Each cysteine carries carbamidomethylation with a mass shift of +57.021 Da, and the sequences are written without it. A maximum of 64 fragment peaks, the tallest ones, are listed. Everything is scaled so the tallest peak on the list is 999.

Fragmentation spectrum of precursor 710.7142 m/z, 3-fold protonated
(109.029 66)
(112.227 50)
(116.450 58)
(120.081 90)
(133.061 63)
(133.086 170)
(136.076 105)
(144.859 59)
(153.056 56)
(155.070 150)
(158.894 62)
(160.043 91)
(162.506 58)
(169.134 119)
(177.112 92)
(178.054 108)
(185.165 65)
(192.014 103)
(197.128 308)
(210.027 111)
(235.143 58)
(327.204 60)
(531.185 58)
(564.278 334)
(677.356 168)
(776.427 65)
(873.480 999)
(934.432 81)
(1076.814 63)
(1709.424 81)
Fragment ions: 564.278 (y4); 677.356 (y5 +I); 776.427 (y6 +V); 873.480 (y7 +P); 934.432 (b8); 169.134 (internal PV-CO); 197.128 (internal PV); 120.081 (imm. F); 136.076 (imm. Y)
Ranking:
1. VMQEEIFGPLLPVIPYER (0.90)
PTMs: none; Calculated mass: 2129.1231 Da; Error: -1.1 ppm; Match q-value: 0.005; Order taken from the database: V1-G8, P9-L11, P15-R18

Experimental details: The proteins were cleaved with trypsin. Run on Orbitrap Fusion. The software merged each recognised isotope cluster into one peak at charge 1.